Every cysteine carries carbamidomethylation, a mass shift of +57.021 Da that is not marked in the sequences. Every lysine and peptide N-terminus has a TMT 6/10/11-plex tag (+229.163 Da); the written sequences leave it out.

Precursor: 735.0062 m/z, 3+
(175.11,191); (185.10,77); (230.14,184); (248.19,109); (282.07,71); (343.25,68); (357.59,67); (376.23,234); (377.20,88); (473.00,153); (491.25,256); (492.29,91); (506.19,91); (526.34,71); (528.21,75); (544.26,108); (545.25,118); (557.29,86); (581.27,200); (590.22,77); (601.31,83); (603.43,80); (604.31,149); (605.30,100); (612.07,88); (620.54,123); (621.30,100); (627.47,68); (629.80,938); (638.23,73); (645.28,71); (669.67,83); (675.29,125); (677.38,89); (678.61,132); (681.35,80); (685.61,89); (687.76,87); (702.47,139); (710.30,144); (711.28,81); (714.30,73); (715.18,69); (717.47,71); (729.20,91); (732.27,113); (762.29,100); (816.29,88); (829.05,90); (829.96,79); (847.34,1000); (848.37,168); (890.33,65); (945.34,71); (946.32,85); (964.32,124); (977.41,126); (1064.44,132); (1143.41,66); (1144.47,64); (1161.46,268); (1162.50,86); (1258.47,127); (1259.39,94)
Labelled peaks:
- y1, 175.11
- y3(2+), 230.14
- y11(2+), 678.61
- y12(3+), 491.25
- b1, 343.25
- b4, 544.26
- b5, 645.28
- b6, 732.27
- b7, 847.34
- b16(2+), 946.32
- y4-H3PO4, 528.21
- y5-H3PO4, 675.29
- y6-H3PO4, 762.29
- y7-H3PO4, 890.33
- y8-H3PO4, 977.41
- y9-H3PO4, 1064.44
- y10-H3PO4, 1161.46
- y11-H3PO4, 1258.47
- b4-H2O, 526.34
- b5-H2O, 627.47
- b6-H2O, 714.30
- y11-H3PO4(2+) or y10(2+), 629.80
- p-H3PO4(3+), 702.47
- p-H2O(3+), 729.20
- b7 M+1, 848.37
Interpretation: LGGSTSDPPSSQSFS(+79.97)FHR
Certainty: very high, 98%
Elemental formula: C89[13C]4H141N25[15N]O34P; Share of listed intensity explained: 56%; Backbone bonds with an ion: 8 of 17; Source protein: Beta-1-syntrophin (SNTB1, Q13884); Species: Homo sapiens

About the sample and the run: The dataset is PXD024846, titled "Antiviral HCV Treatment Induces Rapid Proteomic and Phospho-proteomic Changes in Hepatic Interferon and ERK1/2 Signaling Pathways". Material from Homo sapiens was analysed. Lysates reduced, alkylated, methanol/chloroform precipitated, LysC/trypsin digested, TMT10plex labelled, pooled; Fe-NTA phosphopeptide enrichment; nanoLC C18 Orbitrap, SPS-MS3 (HCD) and a second HCD-MS2 ion-trap analysis. The sample: material: liver biopsy; clinical group: chronic hepatitis C virus infection; treatment: before and after direct-acting antiviral therapy mixed in TMT plex. Mass spectrometer: Orbitrap Fusion. Expect fragment mass errors of up to 0.5 m/z.